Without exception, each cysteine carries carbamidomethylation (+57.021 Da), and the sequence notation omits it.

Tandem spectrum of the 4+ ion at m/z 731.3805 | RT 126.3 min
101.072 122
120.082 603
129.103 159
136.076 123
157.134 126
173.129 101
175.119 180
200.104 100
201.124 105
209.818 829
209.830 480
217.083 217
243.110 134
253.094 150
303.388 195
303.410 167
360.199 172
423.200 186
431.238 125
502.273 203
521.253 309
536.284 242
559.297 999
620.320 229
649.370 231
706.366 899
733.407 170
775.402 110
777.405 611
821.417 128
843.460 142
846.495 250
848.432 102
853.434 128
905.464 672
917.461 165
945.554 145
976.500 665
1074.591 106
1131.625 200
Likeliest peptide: N(deam)HGIILGDANKENTLNQLAGAAFGAAGQR, probability 0.98
Chemical formula: C124H200N40O42
Precursor mass error: +6.3 ppm
Backbone bonds with an ion: 16 of 28
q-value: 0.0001
Observed mass: 2921.493 Da
Order not shown by the fragments: N1-H2, G3-I4, G7-D8, A9-N16, G20-A21, G27-Q28
Assignments: 101.072 -> Q immonium; 120.082 -> F immonium; 175.119 -> y1; 200.104 -> int(AGA); 243.110 -> int(NQ); 253.094 -> b2; 360.199 -> y3; 423.200 -> b4; 431.238 -> y4; 502.273 -> y5; 536.284 -> b5; 559.297 -> y6; 649.370 -> b6; 706.366 -> y7; 777.405 -> y8; 821.417 -> b8; 853.434 -> b16++; 905.464 -> y10; 917.461 -> b17++; 976.500 -> y11

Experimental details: In terms of species, the sample is from Drosophila melanogaster. Digest: trypsin. Dissociation method: HCD.